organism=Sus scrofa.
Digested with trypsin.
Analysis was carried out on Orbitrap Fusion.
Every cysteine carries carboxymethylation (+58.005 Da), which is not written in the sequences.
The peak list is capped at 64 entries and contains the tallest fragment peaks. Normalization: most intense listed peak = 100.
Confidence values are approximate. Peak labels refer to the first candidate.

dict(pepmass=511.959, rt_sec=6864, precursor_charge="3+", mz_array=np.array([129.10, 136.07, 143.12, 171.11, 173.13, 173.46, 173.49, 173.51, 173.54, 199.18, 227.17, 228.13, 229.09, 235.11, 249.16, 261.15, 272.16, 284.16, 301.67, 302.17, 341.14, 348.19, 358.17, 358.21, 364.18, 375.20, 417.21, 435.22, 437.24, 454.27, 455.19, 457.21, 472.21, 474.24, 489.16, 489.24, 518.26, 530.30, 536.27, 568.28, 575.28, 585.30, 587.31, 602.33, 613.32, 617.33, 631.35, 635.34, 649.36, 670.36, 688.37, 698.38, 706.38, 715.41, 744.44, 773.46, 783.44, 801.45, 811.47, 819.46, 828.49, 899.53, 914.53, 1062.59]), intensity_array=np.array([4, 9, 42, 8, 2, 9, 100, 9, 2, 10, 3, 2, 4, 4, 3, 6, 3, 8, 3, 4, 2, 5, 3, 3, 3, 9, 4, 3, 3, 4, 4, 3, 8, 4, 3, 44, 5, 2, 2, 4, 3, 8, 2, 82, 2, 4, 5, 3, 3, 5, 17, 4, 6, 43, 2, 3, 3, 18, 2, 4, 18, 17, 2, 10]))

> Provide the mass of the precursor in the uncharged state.
The m/z less the proton mass (1.00728), all multiplied by 3, is 1532.855 Da.

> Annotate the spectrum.
y1-H2O at 129.10, immonium Y at 136.07, a2 at 143.12, b2 at 171.11, LI-CO internal at 199.18, LI internal at 227.17, LN internal at 228.13, NN internal at 229.09, YA internal at 235.11, y2 at 261.15, b3 at 272.16, LTS-H2O internal at 284.16, y5²⁺ at 301.67, LTS internal at 302.17, LYA internal at 348.19, y3-NH3 at 358.17, y6²⁺ at 358.21, SLY internal at 364.18, y3 at 375.20, SLYA internal at 435.22, b5-H2O at 454.27, y4-NH3 at 472.21, y4 at 489.24, y5-NH3 at 585.30, y5 at 602.33, b6-H2O at 617.33, b6 at 635.34, b7-H2O at 688.37, y6-NH3 at 698.38, b7 at 706.38, y6 at 715.41, b8-H2O at 801.45, y7-NH3 at 811.47, b8 at 819.46, y7 at 828.49, y8 at 899.53, b9-H2O at 914.53, y9 at 1062.59

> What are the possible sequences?
GLTSLYALILNNNK [0.99]

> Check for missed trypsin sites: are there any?
No site was missed.

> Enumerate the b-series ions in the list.
b2, b3, b6, b7 and b8.

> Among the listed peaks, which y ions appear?
y2, y3, y4, y5, y6, y7, y8 and y9.